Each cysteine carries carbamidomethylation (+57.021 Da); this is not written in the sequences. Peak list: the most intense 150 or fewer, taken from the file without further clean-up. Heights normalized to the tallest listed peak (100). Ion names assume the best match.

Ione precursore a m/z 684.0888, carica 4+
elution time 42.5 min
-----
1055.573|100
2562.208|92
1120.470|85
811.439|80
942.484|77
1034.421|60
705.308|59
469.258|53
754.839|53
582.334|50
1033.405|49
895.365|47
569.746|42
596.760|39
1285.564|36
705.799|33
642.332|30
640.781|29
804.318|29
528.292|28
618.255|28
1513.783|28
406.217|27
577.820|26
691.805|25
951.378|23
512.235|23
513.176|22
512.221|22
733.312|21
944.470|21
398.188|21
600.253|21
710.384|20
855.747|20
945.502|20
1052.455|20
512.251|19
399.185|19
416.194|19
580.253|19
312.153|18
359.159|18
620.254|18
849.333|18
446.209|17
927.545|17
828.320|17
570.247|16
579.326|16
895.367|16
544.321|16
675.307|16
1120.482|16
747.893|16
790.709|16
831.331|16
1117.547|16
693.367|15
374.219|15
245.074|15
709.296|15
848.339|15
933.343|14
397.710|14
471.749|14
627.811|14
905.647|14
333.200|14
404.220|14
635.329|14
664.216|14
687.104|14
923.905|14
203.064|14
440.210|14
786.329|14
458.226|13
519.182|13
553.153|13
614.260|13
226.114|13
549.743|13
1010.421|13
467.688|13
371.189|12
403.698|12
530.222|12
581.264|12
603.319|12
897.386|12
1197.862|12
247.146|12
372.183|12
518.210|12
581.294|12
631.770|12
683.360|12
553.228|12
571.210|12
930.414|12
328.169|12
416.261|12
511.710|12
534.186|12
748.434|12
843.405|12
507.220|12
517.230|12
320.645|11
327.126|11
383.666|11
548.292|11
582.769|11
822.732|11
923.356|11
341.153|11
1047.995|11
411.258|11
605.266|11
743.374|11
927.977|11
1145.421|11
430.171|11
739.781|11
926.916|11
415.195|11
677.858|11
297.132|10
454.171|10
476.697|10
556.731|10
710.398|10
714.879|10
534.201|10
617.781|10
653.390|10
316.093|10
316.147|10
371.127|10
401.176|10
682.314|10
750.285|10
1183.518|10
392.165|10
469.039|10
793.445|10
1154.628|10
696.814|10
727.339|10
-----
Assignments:
312.153 → internal PVD
397.710 → y8-NH3++
406.217 → y8++
440.210 → b8++
469.258 → y5
471.749 → y9++
513.176 → internal DMHE
528.292 → y10++
577.820 → y11++
580.253 → internal PVDMH
582.334 → y6
642.332 → y12++
677.858 → y13++
693.367 → y7-NH3
709.296 → internal PVDMHE
710.384 → y7
747.893 → y15-H2O++
793.445 → y8-H2O
811.439 → y8
822.732 → y24+++
927.977 → y19++
942.484 → y9
1055.573 → y10
1117.547 → y22-H2O++
1154.628 → y11
Peptide call: GIPVDMHEGEGVSAAEVIMTQLHAGGK - 90%
Formula: C116H189N33O39S2 | Monoisotopic mass: 2732.3262 Da | Bonds covered: 11 of 26 | Source protein: DNA gyrase subunit B (gyrB, B8GXQ0) | Taxon: Caulobacter vibrioides | Stretches of unproven order: G1-P3, V4-E8, G9-A14, H23-K27

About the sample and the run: Source species: Caulobacter vibrioides NA1000. Experimental condition: strain: NA1000; material: whole cells. enzyme=trypsin. Note that the instrument was timsTOF Pro.